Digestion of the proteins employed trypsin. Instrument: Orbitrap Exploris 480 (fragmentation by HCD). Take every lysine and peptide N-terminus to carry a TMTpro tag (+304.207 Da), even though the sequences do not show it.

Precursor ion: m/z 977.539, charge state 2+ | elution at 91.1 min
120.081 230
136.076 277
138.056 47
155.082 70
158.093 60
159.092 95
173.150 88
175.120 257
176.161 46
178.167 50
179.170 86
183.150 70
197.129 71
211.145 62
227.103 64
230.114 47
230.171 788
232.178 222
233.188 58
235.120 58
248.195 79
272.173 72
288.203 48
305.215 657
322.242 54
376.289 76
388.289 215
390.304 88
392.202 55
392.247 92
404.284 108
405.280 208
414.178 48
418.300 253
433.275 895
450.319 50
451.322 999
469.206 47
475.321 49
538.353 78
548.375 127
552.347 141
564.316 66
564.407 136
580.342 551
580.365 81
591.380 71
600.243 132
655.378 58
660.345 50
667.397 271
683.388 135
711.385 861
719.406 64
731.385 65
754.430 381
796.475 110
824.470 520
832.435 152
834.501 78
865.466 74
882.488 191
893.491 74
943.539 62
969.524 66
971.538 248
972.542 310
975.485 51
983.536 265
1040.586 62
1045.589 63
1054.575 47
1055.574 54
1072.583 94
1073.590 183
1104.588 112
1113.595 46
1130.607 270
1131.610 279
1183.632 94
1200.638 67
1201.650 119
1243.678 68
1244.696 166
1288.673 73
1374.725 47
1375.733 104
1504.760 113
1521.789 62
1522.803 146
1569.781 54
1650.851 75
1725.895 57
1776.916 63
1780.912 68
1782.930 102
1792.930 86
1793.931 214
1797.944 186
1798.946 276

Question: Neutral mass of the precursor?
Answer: M = (m/z − 1.00728) × 2 = 1953.063 Da.

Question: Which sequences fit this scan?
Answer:
1. QFMIFTQSSEK - very strong

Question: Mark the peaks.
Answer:
m/z 451.322: y1
m/z 433.275: b1
m/z 711.385: b3
m/z 305.215: tag ion
m/z 580.342: b2
m/z 824.470: b4
m/z 754.430: y4
m/z 1131.610: y7 13C
m/z 667.397: y3
m/z 1130.607: y7
m/z 983.536: y6
m/z 971.538: b5
m/z 120.081: imm. F
m/z 405.280: a1
m/z 882.488: y5
m/z 552.347: a2
m/z 683.388: a3
m/z 796.475: a4
m/z 1072.583: b6
m/z 580.365: y2
m/z 865.466: y5-NH3
m/z 1200.638: b7
m/z 1521.789: y10
m/z 943.539: a5
m/z 392.202: int(FMI)
m/z 1055.574: b6-H2O 13C
m/z 1054.575: b6-H2O
m/z 230.114: int(TQ)

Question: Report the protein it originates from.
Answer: DCN1-like protein 1 (Dcun1d1, Q9QZ73), residues 14 to 24; the same sequence is also encoded elsewhere (other genes: 2).

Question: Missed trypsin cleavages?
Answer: Zero missed sites.

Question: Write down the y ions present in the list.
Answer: y1, y2, y3, y4, y5, y6, y7 and y10.

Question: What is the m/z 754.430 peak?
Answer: The ion observed at m/z 754.430 is y4. It represents the last 4 residues (SSEK), charge 1+.